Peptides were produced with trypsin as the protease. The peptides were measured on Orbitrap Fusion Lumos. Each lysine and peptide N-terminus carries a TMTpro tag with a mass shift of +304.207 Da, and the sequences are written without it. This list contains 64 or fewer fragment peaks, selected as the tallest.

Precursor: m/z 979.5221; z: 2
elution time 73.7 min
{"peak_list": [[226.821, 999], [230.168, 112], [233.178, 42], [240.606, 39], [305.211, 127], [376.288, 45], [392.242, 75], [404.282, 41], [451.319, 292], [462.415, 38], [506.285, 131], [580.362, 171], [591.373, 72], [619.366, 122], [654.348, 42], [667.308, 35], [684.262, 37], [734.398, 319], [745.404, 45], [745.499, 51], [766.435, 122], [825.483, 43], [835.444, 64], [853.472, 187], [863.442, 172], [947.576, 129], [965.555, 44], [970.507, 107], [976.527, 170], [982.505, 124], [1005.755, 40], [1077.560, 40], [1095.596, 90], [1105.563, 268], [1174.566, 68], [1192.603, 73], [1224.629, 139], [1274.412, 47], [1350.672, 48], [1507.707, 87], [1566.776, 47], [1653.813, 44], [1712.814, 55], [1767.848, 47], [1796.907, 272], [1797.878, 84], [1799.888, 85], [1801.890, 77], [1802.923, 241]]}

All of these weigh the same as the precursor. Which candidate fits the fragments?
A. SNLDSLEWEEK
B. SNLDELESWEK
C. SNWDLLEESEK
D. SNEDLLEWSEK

Choice B, SNLDELESWEK.

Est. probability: 99%
Ions assigned: 305.21 tag ion, 392.24 b1, 451.32 y1, 506.29 b2, 580.36 y2, 591.37 a3, 619.37 b3, 734.40 b4, 766.44 y3, 835.44 y4-H2O, 853.47 y4, 863.44 b5, 970.51 prec-H2O^2+, 976.53 b6, 982.51 y5, 1095.60 y6, 1105.56 b7, 1174.57 b8-H2O, 1192.60 b8, 1224.63 y7, 1507.71 b10, 1566.78 y10